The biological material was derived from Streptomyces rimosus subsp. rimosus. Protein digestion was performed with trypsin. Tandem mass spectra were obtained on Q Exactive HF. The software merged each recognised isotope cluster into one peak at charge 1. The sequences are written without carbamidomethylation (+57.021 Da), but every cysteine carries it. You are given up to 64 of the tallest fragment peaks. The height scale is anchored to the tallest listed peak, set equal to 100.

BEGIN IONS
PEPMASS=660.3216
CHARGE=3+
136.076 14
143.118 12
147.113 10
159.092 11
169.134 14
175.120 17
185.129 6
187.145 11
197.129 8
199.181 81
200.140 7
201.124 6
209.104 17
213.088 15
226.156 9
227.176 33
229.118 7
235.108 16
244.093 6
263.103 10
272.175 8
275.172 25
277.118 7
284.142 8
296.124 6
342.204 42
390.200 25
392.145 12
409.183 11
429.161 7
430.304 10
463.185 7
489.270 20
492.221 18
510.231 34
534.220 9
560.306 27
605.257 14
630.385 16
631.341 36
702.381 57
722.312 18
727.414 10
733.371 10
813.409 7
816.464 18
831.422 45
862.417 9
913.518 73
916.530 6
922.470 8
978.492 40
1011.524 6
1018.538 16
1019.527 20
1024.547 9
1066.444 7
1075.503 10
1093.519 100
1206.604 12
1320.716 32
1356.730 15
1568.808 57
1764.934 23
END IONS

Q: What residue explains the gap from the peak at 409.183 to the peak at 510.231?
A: Measured gap 101.048 versus residue mass 101.048: a match to threonine (T).

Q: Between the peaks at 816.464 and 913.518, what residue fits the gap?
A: The gap comes to 97.054. The residue that fits is proline (P), residue mass 97.053.

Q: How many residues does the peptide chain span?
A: Length: 18 residues.

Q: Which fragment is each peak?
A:
y1: 147.113
immonium W: 159.092
b2: 209.104
b4: 409.183
y4: 430.304
b5-18: 492.221
b5: 510.231
y6: 630.385
b7: 722.312
y7: 816.464
y8: 913.518
y9-17: 1024.547
b10: 1066.444

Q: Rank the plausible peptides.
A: HAAETPDTDQPWAELGLK (very high, 99%)

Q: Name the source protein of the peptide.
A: Phosphoribosylformylglycinamidine synthase subunit PurL (purL, A0ABY3Z3V4), residues 8 to 25.

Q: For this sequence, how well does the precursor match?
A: The calculated value is m/z 660.3217, and the resulting error is -0.1 ppm.

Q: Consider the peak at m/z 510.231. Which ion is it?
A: m/z 510.231: b5, the first 5 residues (HAAET), charge 1+.